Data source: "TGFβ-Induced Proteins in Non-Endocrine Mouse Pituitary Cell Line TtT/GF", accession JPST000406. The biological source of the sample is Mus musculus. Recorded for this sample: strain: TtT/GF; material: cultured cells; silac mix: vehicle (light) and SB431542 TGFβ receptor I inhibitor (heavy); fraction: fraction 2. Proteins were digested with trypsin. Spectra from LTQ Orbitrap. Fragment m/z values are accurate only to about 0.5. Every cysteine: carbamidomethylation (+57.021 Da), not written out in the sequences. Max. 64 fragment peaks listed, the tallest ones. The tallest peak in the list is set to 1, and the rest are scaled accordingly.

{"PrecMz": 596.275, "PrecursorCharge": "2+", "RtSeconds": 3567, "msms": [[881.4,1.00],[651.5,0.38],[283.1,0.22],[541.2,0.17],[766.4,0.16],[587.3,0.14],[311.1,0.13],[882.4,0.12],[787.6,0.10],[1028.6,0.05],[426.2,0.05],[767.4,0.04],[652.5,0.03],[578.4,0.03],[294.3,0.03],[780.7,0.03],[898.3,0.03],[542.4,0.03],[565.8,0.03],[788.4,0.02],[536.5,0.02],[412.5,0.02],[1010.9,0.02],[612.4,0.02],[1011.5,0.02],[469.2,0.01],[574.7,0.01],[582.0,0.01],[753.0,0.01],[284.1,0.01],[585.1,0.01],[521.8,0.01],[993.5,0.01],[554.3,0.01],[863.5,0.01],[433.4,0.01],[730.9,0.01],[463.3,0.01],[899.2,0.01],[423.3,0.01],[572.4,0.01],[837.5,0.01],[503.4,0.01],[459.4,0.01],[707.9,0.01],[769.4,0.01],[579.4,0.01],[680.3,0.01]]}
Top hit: YFDDPMELR[+6.0201] (confident, 99%)
Modified residues: a heavy SILAC label on R9
Cleavages seen: 5 of 8
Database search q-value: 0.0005
Protein: ADP-ribosylation factor GTPase-activating protein 3 (Arfgap3, Q9D8S3)
Annotation: 283.1 (a(2)); 294.3 (y(2)); 311.1 (b(2)); 426.2 (b(3)); 536.5 (y(4)-18); 541.2 (b(4)); 542.4 (b(4)+i); 587.3 (p-18^2); 651.5 (y(5)); 652.5 (y(5)+i); 766.4 (y(6)); 767.4 (y(6)+i); 881.4 (y(7)); 882.4 (y(7)+i); 898.3 (b(7)); 899.2 (b(7)+i); 1028.6 (y(8))